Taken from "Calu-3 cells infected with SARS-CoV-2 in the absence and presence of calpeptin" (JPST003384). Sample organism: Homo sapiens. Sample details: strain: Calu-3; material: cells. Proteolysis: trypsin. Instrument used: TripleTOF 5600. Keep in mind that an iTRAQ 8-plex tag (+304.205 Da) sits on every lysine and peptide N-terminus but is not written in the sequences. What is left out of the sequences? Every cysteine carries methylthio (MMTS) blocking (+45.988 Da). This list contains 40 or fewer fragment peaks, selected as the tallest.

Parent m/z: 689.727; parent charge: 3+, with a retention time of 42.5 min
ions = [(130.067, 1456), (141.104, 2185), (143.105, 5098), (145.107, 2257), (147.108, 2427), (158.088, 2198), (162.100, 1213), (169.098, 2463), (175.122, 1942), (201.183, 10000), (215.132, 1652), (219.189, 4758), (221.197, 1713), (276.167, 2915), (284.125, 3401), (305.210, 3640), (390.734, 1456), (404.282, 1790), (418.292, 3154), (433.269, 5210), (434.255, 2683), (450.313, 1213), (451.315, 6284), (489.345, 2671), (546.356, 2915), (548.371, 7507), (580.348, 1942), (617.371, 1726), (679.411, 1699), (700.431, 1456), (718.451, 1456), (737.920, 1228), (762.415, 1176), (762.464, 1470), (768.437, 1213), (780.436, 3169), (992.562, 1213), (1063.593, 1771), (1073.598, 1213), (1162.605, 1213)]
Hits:
1. QFVTPADVVSGNPK, fairly high, 90%
Modified residues: only the fixed ones; Calculated monoisotopic mass: 2066.1622 Da; Backbone bonds with an ion: 6 of 13; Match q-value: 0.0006; Observed mass: 2066.159 Da; Residues the ladder does not order: T4-D7, V8-N12
Identified fragments: 284.125 is internal PAD, 433.269 is b1, 451.315 is y1, 548.371 is y2, 580.348 is b2, 679.411 is b3, 1063.593 is b7